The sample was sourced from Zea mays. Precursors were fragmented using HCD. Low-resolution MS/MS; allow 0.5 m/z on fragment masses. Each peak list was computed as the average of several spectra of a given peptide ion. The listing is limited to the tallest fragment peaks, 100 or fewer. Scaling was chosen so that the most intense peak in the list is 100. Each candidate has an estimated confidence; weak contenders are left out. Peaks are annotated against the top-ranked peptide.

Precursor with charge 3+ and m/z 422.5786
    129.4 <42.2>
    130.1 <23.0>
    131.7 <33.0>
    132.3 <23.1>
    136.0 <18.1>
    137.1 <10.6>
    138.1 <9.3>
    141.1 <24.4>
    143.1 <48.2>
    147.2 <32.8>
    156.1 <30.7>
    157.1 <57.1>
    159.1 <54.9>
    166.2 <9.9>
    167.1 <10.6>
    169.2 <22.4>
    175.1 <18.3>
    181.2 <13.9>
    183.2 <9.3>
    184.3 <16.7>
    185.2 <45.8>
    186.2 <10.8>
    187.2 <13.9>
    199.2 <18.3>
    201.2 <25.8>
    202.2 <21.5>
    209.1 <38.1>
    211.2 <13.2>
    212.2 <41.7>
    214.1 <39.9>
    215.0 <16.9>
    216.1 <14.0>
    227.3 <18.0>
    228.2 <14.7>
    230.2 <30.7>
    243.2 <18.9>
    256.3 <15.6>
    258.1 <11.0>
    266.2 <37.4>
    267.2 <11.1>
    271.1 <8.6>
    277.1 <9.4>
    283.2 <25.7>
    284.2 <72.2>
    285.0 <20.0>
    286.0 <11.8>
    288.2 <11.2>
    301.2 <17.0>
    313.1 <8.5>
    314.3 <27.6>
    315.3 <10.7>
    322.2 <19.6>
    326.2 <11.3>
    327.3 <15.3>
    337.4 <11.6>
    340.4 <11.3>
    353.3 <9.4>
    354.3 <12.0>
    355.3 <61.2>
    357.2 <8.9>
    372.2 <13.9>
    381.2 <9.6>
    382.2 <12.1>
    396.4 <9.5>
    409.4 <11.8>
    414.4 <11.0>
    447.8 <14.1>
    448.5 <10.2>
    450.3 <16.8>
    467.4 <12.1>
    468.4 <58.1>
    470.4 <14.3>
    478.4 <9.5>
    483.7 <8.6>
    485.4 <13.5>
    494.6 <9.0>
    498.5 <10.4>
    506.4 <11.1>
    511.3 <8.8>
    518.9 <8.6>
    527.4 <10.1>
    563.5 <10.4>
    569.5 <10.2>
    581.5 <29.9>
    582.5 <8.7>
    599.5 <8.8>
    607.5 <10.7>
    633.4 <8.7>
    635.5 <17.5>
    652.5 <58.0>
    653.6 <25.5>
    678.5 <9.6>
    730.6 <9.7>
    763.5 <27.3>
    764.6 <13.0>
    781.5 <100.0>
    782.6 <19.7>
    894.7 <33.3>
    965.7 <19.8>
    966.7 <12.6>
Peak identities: 147.2 y1, 284.2 y2, 355.3 y3, 468.4 y4, 581.5 y5, 652.5 y6, 781.5 y7, 894.7 y8, 965.7 y9, 518.9 y10++, 159.1 b2, 230.2 b3, 301.2 b4, 372.2 b5, 485.4 b6, 266.2 y2-H2O, 141.1 b2-H2O, 212.2 b3-H2O, 283.2 b4-H2O, 582.5 y5 M+1, 653.6 y6 M+1, 782.6 y7 M+1, 966.7 y9 M+1
Putative peptide: ASAAAIEAILAHK (99%)
PTMs: none; Formula: C56H96N16O17; Calculated mass: 1264.7139 Da; Bond coverage: 11 of 12